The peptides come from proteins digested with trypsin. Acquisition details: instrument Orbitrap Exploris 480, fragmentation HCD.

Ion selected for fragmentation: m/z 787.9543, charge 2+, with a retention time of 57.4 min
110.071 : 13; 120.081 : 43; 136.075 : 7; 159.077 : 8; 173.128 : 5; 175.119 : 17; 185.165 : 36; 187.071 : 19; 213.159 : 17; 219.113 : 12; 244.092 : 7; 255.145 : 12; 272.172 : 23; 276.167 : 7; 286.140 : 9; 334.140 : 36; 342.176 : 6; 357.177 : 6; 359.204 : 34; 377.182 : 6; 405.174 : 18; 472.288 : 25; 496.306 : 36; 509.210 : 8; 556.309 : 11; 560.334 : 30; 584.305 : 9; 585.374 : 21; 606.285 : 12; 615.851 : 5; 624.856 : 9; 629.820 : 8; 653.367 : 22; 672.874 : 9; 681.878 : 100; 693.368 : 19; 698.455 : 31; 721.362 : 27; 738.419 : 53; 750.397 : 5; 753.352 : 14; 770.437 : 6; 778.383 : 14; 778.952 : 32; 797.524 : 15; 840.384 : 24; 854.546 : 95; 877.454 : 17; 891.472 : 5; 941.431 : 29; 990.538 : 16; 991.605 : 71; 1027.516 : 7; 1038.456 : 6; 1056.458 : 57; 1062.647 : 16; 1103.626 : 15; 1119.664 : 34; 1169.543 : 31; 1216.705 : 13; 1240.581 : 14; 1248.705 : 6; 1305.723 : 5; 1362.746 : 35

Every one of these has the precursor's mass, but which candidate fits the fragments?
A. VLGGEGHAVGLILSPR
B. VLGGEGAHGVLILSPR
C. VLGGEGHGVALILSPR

Option B.

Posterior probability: 99%
Explained peaks: 110.071 [imm(H)] | 175.119 [y_1] | 185.165 [a_2] | 213.159 [b_2] | 244.092 [internal-GGE] | 255.145 [y_2-NH3] | 272.172 [y_2] | 342.176 [y_3-NH3] | 357.177 [internal-LGGE] | 359.204 [y_3] | 472.288 [y_4] | 496.306 [y_9^2] | 556.309 [a_7] | 560.334 [y_11^2] | 584.305 [b_7] | 585.374 [y_5] | 615.851 [y_12-H2O^2] | 624.856 [y_12^2] | 653.367 [y_13^2] | 672.874 [y_14-H2O^2] | 681.878 [y_14^2] | 693.368 [a_8] | 698.455 [y_6] | 721.362 [b_8] | 738.419 [y_15^2] | 778.383 [b_9] | 778.952 [precursor-H2O^2] | 797.524 [y_7] | 854.546 [y_8] | 877.454 [b_10] | 990.538 [b_11] | 991.605 [y_9] | 1062.647 [y_10] | 1103.626 [b_12] | 1119.664 [y_11] | 1216.705 [b_13] | 1248.705 [y_12] | 1305.723 [y_13] | 1362.746 [y_14]
Probable co-eluting peptide: GEFALDTSFSNETR (2+, m/z 787.36): 187.071 [b_2] | 276.167 [y_2] | 334.140 [b_3] | 405.174 [b_4] | 606.285 [y_5] | 753.352 [y_6] | 840.384 [y_7] | 941.431 [y_8] | 1056.458 [y_9] | 1169.543 [y_10] | 1240.581 [y_11]